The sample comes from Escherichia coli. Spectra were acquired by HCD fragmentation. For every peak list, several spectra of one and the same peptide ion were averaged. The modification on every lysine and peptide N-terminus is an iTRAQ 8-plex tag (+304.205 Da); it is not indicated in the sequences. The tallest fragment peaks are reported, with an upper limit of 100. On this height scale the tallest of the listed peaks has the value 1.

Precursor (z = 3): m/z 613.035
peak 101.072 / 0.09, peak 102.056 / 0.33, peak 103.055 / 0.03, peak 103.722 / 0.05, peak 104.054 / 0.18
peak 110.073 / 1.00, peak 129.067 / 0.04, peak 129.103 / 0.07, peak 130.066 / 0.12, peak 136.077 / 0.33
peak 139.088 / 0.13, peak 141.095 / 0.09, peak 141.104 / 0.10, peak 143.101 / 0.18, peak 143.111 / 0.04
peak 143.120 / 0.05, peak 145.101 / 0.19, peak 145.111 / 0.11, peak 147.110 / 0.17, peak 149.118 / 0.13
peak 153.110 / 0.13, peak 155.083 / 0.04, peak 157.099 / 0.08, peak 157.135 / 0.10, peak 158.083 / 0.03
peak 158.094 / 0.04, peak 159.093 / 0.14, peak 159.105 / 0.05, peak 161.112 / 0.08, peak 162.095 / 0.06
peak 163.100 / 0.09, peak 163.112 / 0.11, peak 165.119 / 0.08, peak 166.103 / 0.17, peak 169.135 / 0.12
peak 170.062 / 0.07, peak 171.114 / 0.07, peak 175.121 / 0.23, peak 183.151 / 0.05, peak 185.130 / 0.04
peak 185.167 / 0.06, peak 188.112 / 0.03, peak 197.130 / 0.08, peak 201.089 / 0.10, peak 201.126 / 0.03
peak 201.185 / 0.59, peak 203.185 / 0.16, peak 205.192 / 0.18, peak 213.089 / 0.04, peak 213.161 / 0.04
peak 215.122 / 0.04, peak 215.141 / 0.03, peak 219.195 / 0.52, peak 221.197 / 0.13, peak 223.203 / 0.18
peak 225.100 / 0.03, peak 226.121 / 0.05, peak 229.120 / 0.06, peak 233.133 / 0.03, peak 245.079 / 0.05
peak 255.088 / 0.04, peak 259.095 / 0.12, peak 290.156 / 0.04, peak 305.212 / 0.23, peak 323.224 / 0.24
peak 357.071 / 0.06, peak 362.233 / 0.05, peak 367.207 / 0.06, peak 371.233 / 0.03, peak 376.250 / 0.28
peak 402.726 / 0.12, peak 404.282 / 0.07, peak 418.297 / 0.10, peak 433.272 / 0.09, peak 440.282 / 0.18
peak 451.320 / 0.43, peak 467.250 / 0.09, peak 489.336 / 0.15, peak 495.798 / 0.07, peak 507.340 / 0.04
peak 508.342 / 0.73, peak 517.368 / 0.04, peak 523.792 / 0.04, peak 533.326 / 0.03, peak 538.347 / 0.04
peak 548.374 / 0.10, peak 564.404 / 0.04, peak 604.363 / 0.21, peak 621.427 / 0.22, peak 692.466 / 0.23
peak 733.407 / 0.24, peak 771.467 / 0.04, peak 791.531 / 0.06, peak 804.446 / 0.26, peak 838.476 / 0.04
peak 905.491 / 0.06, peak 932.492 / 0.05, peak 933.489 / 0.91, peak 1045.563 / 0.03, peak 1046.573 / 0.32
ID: AIDEAELVALGK 99%
Chemical formula: C68[13C]14H141N19[15N]2O25
Source protein: L-seryl-tRNA(Sec) selenium transferase (selA, P0A821)
Location: 238-249
Protein's organism: Escherichia coli
Matched peaks: {"451.320": "y_1", "508.342": "y_2", "621.427": "y_3", "692.466": "y_4", "791.531": "y_5", "376.250": "b_1", "489.336": "b_2", "604.363": "b_3", "733.407": "b_4", "804.446": "b_5", "933.489": "b_6", "1046.573": "b_7", "905.491": "a_6", "102.056": "immonium E", "305.212": "intact tag"}